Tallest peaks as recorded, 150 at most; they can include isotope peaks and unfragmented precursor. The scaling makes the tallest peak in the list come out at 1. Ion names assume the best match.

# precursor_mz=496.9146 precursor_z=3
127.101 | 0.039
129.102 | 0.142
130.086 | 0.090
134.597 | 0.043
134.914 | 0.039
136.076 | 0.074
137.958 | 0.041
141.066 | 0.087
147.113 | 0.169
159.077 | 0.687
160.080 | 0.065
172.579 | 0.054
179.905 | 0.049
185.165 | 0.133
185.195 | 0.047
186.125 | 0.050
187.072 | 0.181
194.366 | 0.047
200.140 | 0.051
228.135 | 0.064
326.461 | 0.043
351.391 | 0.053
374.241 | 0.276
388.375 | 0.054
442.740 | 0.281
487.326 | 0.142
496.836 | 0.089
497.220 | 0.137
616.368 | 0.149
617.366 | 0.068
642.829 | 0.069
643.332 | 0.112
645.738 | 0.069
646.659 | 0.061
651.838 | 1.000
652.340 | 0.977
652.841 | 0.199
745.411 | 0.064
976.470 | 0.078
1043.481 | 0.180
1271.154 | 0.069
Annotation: y1-H2O at 129.10, y1-NH3 at 130.09, y1 at 147.11, a2 at 159.08, a2 M+1 at 160.08, b2 at 187.07, int LGG at 228.14, y4 at 374.24, y5 at 487.33, y6 at 616.37, y6 M+1 at 617.37, y12-H2O++ at 642.83, y12++ at 651.84, y12++ M+1 at 652.34, y12++ M+2 at 652.84, y7 at 745.41
Sequence: DAGNRETEELGGIK
Match confidence: strong, 90%
Modified residues: none
Theoretical neutral mass: 1487.7216 Da
Precursor error: +0.2 ppm
Intensity explained: 69%
Bond coverage: 6 of 13
Protein match: Polyadenylate-binding protein-interacting protein 1, putative (PBANKA_0939600, A0A509AJ49)
Protein positions: 2127-2140
Measured neutral mass: 1487.722 Da

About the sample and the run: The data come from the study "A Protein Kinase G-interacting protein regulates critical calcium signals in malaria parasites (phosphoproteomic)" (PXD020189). Sampled organism(s): Plasmodium berghei ANKA. The study examines how the cGMP-dependent protein kinase PKG controls calcium signals in malaria parasites through its partner protein ICM1. Phosphoproteomic analysis in Plasmodium berghei gametocytes maps a densely phosphorylated ICM1 region whose phosphorylation depends on PKG activity. Conditions of this sample: strain: ANKA. The sample was digested using trypsin. Measurements were performed with Orbitrap Fusion Lumos as the instrument.